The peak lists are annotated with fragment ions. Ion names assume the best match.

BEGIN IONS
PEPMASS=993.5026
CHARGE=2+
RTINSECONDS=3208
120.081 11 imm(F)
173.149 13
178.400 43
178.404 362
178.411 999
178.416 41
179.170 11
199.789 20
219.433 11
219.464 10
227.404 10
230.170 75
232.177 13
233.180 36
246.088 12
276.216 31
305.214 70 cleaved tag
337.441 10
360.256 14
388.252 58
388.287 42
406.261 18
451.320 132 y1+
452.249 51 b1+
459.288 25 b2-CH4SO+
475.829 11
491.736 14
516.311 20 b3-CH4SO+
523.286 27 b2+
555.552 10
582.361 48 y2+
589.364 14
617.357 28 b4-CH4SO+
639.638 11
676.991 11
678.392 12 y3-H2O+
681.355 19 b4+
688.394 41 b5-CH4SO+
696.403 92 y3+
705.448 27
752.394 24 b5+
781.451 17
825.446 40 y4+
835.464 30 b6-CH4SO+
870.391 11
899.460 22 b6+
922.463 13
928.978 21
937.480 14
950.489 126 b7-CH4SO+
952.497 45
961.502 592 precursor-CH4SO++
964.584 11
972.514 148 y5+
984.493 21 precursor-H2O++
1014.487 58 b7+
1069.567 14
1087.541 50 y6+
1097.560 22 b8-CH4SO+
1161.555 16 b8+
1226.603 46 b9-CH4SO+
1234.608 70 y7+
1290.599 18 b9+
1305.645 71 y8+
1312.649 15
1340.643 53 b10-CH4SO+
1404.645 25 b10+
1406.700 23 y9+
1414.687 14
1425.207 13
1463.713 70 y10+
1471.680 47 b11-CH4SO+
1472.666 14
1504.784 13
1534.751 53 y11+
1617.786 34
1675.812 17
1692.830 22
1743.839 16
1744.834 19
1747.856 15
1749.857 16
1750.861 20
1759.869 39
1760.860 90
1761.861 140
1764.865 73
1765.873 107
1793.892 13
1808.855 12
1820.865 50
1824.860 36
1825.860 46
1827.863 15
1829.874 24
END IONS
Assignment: (tmtpro)-M(ox)AGTAFDFENMK(tmtpro)
Match confidence: 99%
Other contenders: nothing close
Modifications: a TMTpro tag on the N-terminus, oxidation on M1 and a TMTpro tag on K12
Monoisotopic mass: 1984.9884 Da
Bonds covered: 11 of 11
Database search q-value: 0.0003
Protein match: Rab GDP dissociation inhibitor alpha (GDI1, P31150)
Observed mass: 1984.991 Da

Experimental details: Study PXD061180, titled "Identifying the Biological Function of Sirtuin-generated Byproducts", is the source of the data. Species: Homo sapiens. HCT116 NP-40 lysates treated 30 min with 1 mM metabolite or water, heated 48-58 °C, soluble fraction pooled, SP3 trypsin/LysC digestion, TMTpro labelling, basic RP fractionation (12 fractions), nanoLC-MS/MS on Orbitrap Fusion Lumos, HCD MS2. Experimental condition: strain: HCT116; material: cell lysate; extract: soluble fraction after 48-58 °C heat gradient; multiplexed treatments: water control, O-acetyl-ADP-ribose, ADP-ribose, nicotinamide, NAD, AMP (1 mM each). Proteins were digested with trypsin. Spectra were recorded on Orbitrap Fusion Lumos using HCD fragmentation.